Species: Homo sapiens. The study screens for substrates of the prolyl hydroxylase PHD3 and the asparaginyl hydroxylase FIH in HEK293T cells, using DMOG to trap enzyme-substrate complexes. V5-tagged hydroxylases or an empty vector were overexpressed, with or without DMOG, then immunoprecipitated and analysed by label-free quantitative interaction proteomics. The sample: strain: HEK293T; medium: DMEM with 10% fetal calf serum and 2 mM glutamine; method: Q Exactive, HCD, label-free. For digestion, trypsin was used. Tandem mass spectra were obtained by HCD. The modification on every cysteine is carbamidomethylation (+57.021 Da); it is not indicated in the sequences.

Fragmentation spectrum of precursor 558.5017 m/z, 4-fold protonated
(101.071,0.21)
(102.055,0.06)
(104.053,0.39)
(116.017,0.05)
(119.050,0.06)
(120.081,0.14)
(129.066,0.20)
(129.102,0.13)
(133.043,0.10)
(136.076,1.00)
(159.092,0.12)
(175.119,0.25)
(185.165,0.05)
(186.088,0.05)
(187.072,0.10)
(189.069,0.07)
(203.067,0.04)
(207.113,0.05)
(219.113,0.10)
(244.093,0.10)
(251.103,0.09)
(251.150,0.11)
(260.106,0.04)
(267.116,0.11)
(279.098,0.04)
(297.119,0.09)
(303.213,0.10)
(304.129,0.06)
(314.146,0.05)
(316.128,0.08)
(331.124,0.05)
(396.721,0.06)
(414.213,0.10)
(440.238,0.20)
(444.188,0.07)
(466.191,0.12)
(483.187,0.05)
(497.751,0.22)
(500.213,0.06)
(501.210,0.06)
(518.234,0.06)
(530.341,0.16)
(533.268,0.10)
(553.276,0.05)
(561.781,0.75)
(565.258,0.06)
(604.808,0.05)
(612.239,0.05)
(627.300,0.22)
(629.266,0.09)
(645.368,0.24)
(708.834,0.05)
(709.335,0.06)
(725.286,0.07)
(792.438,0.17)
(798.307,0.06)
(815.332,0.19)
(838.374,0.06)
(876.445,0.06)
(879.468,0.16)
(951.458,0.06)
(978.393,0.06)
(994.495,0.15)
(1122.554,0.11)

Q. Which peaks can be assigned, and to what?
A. y1 +R (175.119), y2 +K (303.213), y4 +NI (530.341), y5 +D (645.368), y6 +F (792.438), y6 2+ (396.721), y7 +S (879.468), y7 2+ (440.238), y8 +D (994.495), y8 2+ (497.751), y9 2+ +A (533.268), y10 +G (1122.554), y10 2+ (561.781), y11 2+ +M (627.300), y12 2+ +Y (708.834), b2 +WE (316.128), b3 +Q (444.188), b4 +G (501.210), b5 +Q (629.266), b7 +AD (815.332), b8 +Y (978.393), b5-NH3 (612.239), b7-NH3 (798.307), int(GA) (129.066), int(QG) (186.088), int(AD) (187.072), int(MG) (189.069), int(DS) (203.067), int(GAD) (244.093), int(DY-CO) (251.103), int(MGA) (260.106), int(DY) (279.098), int(QGQ) (314.146), int(GADS) (331.124), Imm-Q (101.071), Imm-E (102.055), Imm-M (104.053), Imm-F (120.081), Imm-Y (136.076), Imm-W (159.092), y12 2+ isotope (709.335)

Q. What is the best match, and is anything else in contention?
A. WEQGQADYMGADSFDNIKR, 99%

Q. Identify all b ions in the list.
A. b2, b3, b4, b5, b7 and b8.

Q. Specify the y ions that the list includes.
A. y1, y2, y4, y5, y6, y7, y8, y9, y10, y11 and y12.

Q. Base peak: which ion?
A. The identity of the m/z 136.076 peak is Imm-Y: the immonium ion of tyrosine.